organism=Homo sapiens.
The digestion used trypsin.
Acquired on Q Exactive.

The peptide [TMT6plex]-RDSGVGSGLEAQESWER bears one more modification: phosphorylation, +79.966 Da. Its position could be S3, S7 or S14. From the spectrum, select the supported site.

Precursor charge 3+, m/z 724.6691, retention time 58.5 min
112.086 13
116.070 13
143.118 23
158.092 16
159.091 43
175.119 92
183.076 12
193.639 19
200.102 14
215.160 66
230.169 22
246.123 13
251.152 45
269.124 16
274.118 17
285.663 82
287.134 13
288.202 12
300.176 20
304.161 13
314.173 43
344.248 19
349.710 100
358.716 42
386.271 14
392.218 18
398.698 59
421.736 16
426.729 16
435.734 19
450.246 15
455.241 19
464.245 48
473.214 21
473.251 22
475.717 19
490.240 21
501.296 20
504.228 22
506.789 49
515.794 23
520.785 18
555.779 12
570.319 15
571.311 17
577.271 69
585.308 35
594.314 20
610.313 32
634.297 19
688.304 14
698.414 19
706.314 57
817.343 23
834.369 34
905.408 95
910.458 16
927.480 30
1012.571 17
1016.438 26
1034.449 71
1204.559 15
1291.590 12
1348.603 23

site: S3 | peptide: [TMT6plex]-RDS[Phospho]GVGSGLEAQESWER. Modification at S3 explains y11 at 1291.590 and y12 at 1348.603; modification at S7 does not. Supporting ion data: y4 at 577.271, y7 at 905.408 and y8 at 1034.449. Fit: S3, not S14.

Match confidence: 99%
Fragment assignments: 112.09 is imm(R-NH3) | 158.09 is y1-NH3 | 159.09 is imm(W) | 175.12 is y1 | 193.64 is b1 2+ | 200.10 is internal AQ | 230.17 is intact tag | 246.12 is internal SW-CO | 251.15 is b2 2+ | 274.12 is internal SW | 285.66 is b3-H3PO4 2+ | 287.13 is y2-NH3 | 304.16 is y2 | 314.17 is b4-H3PO4 2+ | 386.27 is b1 | 392.22 is b6-H3PO4 2+ | 435.73 is b7-H3PO4 2+ | 464.25 is b8-H3PO4 2+ | 473.21 is y3-NH3 | 475.72 is b7-H2O 2+ | 490.24 is y3 | 501.30 is b2 | 504.23 is b8-H2O 2+ | 520.79 is b9-H3PO4 2+ | 570.32 is b3-H3PO4 | 577.27 is y4 | 585.31 is b10-H3PO4 2+ | 634.30 is b10 2+ | 688.30 is y5-H2O | 706.31 is y5 | 817.34 is y6-NH3 | 834.37 is y6 | 905.41 is y7 | 927.48 is b8-H3PO4 | 1016.44 is y8-H2O | 1034.45 is y8 | 1204.56 is y10 | 1291.59 is y11 | 1348.60 is y12